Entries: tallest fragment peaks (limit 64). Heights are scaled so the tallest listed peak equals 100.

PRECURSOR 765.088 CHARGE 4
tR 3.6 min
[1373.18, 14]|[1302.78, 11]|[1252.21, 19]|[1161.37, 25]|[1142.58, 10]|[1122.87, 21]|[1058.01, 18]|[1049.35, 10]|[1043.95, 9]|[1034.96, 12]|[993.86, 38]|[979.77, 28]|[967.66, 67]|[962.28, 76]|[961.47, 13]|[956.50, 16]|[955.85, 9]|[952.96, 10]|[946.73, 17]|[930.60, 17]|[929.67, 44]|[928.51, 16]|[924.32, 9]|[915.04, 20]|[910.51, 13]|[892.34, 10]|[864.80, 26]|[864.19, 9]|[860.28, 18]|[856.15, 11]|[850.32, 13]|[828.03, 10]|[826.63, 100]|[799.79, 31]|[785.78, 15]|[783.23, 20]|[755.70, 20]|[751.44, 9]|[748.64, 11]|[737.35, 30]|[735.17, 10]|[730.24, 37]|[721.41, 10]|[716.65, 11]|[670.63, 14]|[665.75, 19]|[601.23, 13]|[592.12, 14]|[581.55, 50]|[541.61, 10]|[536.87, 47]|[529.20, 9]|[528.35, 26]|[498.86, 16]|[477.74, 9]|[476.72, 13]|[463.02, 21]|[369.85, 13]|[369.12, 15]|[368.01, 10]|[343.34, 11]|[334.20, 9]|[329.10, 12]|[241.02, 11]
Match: (tmt)-VHDRSEEEEEEEEEEEEEQPRR
Confidence in the match: confident, 99%
Next best: -
Formula: C119[13C]4H190N35[15N]O55; Monoisotopic mass: 3056.3282 Da; Backbone bonds with an ion: 11 of 21; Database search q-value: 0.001; Neutral mass: 3056.323 Da; Residues whose order the peaks leave open: H2-D3, S5-E8, E18-R22
Labelled peaks: 826.63: y19^3 | 581.55: b3 | 536.87: y8^2 | 993.86: b14^2 | 730.24: y11^2 | 799.79: b11^2 | 737.35: b4 | 864.80: b12^2 or y20^3 | 1161.37: y18^2 | 1122.87: b16^2 | 665.75: y10^2 | 1058.01: b15^2 | 369.12: b4^2 | 601.23: y9^2 | 329.10: b1 | 343.34: y5^2 | 924.32: y14^2

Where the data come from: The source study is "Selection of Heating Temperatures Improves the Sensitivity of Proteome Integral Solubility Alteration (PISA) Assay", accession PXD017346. Taxon: Homo sapiens. The sample: material: cell line lysate. Proteins were cut into peptides with trypsin. Instrument = Orbitrap Fusion; fragmentation = CID. The fragment scans are low resolution (about ±0.5 m/z).